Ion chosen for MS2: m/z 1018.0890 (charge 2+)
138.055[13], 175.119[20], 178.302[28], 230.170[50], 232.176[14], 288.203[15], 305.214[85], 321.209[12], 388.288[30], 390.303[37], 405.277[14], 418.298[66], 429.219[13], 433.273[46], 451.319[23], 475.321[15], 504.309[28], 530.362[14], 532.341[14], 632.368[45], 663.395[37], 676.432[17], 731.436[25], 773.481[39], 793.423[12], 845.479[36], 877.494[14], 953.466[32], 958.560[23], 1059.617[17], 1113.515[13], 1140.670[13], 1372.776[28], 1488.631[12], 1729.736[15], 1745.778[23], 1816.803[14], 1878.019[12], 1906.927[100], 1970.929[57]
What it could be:
1) [TMTpro]-QAQVNLTVVDK[TMTpro]PD 98%
Mods: a TMTpro tag on the N-terminus and a TMTpro tag on K11; Formula: C77[13C]14H153N19[15N]4O28; Theoretical neutral mass: 2034.1607 Da; Backbone bonds with an ion: 9 of 12; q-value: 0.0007; Organism: Mus musculus; Termini: one end was not made by the enzyme
Matched peaks:
tag ion	305.214
a1	405.277
b1	433.273
b2	504.309
b3	632.368
y3	663.395
b4	731.436
b5	845.479
y5	877.494
b6	958.560
b7	1059.617
b8-H2O	1140.670
b10	1372.776

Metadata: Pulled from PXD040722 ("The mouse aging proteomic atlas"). Sample origin: Mus musculus. Recorded for this sample: strain: C57BL/6J; genotype: wild type; mixed in run: ages 6, 15, 24 and 30 months. Protein cleavage by trypsin. MS used: Orbitrap Fusion Lumos.